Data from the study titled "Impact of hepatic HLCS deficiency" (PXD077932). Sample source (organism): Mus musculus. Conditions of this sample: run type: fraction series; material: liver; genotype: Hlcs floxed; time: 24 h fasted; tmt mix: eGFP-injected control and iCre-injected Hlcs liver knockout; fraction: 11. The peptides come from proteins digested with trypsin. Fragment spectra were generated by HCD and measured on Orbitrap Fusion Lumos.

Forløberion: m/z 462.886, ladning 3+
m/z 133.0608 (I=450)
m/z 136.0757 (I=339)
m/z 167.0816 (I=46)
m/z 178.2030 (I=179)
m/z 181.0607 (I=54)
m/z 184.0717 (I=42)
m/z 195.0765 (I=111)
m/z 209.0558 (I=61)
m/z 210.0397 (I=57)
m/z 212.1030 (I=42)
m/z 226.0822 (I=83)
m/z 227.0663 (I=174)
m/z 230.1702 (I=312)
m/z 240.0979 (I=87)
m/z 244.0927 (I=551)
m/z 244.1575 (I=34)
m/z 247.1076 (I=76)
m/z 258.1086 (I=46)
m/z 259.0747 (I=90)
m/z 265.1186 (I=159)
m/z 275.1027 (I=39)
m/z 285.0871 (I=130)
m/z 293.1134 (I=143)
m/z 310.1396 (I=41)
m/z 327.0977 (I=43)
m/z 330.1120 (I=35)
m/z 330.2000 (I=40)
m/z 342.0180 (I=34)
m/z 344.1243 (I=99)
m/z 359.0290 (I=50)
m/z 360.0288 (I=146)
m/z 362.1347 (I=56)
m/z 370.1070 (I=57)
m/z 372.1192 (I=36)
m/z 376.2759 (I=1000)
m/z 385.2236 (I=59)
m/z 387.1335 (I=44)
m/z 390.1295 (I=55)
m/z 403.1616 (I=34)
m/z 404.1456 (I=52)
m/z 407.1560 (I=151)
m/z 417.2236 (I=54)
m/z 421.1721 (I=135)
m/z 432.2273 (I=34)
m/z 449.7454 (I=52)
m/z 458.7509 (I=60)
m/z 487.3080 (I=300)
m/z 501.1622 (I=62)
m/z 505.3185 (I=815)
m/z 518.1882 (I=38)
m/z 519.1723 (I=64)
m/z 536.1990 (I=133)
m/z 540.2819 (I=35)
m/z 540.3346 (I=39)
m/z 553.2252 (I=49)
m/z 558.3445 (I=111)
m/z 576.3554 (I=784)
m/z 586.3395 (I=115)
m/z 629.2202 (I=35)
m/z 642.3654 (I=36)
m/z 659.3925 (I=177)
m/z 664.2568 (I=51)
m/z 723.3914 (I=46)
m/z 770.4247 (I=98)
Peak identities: 376.2759 is y1 +K[+229.1629]; 505.3185 is y2 +E; 576.3554 is y3 +A; 723.3914 is y4 +M[+15.9949]; 244.0927 is b2 +DQ; 407.1560 is b3 +Y; 536.1990 is b4 +E; 664.2568 is b5 +Q; 487.3080 is y2-H2O; 244.1575 is y2-H2O++; 558.3445 is y3-H2O; 659.3925 is y4-CH4SO; 417.2236 is y5-H2O++; 226.0822 is b2-H2O; 227.0663 is b2-NH3; 390.1295 is b3-NH3; 518.1882 is b4-H2O; 519.1723 is b4-NH3; 240.0979 is int. EQ-H2O; 258.1086 is int. EQ; 265.1186 is int. YE-CO; 275.1027 is int. YE-H2O; 293.1134 is int. YE; 403.1616 is int. QYE-H2O; 421.1721 is int. QYE; 136.0757 is imm(Y); 230.1702 is cleaved tag
Interpretation: DQYEQM[+15.9949]AEK[+229.1629]
Estimated probability: 0.99
Modified residues: oxidation on M6 and a TMT 6/10/11-plex tag on K9
Monoisotopic mass: 1385.6336 Da
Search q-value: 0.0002
Neutral mass: 1385.636 Da
Order not shown by the fragments: D1-Q2